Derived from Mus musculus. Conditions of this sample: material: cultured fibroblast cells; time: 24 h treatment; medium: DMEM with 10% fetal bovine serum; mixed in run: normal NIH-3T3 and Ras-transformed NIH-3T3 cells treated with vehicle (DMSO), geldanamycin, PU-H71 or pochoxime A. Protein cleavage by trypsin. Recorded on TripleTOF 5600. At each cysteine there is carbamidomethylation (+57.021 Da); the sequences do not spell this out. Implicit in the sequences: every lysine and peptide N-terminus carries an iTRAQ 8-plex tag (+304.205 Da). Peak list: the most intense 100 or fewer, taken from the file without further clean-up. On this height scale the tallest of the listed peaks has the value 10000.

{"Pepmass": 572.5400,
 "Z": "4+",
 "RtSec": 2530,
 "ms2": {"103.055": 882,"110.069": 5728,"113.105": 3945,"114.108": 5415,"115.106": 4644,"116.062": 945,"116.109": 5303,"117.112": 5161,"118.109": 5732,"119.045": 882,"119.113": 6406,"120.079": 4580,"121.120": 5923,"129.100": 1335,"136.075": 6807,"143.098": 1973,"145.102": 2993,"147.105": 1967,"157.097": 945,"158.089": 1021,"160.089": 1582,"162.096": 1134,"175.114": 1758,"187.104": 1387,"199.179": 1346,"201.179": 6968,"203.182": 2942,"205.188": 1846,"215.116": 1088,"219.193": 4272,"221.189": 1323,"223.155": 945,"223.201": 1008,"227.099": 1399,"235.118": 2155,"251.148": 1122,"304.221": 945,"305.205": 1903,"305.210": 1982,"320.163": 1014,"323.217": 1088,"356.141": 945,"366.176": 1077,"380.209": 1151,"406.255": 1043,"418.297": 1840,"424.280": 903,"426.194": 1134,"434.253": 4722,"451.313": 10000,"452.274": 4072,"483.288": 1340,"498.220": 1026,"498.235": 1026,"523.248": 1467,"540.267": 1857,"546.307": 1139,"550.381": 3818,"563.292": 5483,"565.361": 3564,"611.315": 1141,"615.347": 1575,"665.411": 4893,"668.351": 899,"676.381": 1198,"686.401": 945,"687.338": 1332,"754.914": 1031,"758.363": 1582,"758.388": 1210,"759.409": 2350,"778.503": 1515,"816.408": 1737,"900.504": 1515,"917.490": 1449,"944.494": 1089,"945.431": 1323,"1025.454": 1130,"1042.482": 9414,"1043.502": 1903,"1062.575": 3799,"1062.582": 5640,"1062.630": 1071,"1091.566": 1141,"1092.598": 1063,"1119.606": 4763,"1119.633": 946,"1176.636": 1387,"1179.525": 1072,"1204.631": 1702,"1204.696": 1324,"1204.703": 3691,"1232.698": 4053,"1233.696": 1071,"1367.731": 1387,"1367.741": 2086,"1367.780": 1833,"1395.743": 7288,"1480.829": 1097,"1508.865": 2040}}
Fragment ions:
- 1042.48: y8
- 119.11: reporter ion
- 121.12: reporter ion
- 118.11: reporter ion
- 110.07: Imm-H
- 563.29: b2
- 114.11: reporter ion
- 116.11: reporter ion
- 117.11: reporter ion
- 434.25: b1
- 115.11: reporter ion
- 113.11: reporter ion
- 759.41: b4-H2O
- 305.21: whole tag
- 540.27: y4
- 523.25: y4-NH3
- 687.34: y5
- 945.43: y7
- 676.38: b3
- 426.19: y3-NH3
- 1025.45: y8-NH3
- 1179.53: y9
- 406.26: a1
Peptide matches:
#1 EELTAFLHPEEFPHMR	0.99
Calculated mass: 2286.1410 Da; Mass error: -4.4 ppm; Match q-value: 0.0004; From protein: Reticulocalbin-3 (Rcn3, Q8BH97); Species: Mus musculus; Measured neutral mass: 2286.131 Da